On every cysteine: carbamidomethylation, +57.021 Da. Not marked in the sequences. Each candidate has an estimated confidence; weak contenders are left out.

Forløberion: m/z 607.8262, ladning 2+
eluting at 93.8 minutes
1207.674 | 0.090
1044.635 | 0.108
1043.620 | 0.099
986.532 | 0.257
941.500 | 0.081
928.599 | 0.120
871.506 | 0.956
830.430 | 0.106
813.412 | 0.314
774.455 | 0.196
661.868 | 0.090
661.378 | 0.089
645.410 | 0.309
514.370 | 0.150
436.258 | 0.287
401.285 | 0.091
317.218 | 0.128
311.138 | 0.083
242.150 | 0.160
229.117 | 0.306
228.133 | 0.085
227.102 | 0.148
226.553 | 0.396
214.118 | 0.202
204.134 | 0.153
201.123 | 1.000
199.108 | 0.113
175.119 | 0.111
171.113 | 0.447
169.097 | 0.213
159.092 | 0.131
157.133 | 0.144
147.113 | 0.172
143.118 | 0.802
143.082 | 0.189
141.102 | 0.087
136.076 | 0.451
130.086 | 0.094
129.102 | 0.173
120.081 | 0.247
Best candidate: DLDPEMLILR
Assignment confidence: high
Modifications: none
Molecular formula: C53H91N13O17S
Error: +0.2 ppm
Intensity explained: 39%
Cleavages seen: 7 of 9
Protein match: Uncharacterized protein (Ferpe_0003, H9U9H3)
Protein's organism: Fervidobacterium pennivorans
Precursor neutral mass: 1213.638 Da
Order not shown by the fragments: D1-L2
Fragment assignments:
1207.674 | 0.090 unknown
1044.635 | 0.108 unknown
1043.620 | 0.099 unknown
986.532 | 0.257 y8+
941.500 | 0.081 unknown
928.599 | 0.120 unknown
871.506 | 0.956 y7+
830.430 | 0.106 unknown
813.412 | 0.314 unknown
774.455 | 0.196 y6+
661.868 | 0.090 unknown
661.378 | 0.089 unknown
645.410 | 0.309 y5+
514.370 | 0.150 y4+
436.258 | 0.287 y7++
401.285 | 0.091 y3+
317.218 | 0.128 unknown
311.138 | 0.083 unknown
242.150 | 0.160 unknown
229.117 | 0.306 b2+
228.133 | 0.085 unknown
227.102 | 0.148 unknown
226.553 | 0.396 unknown
214.118 | 0.202 unknown
204.134 | 0.153 unknown
201.123 | 1.000 a2+
199.108 | 0.113 unknown
175.119 | 0.111 y1+
171.113 | 0.447 unknown
169.097 | 0.213 unknown
159.092 | 0.131 unknown
157.133 | 0.144 unknown
147.113 | 0.172 unknown
143.118 | 0.802 unknown
143.082 | 0.189 unknown
141.102 | 0.087 unknown
136.076 | 0.451 unknown
130.086 | 0.094 unknown
129.102 | 0.173 unknown
120.081 | 0.247 unknown

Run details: The sample was sourced from Fervidobacterium pennivorans DSM 9078. Conditions of this sample: strain: DSM 9078; genome: CP003260. Digestion enzyme: trypsin. The experiment used Orbitrap Exploris 480 as its mass spectrometer.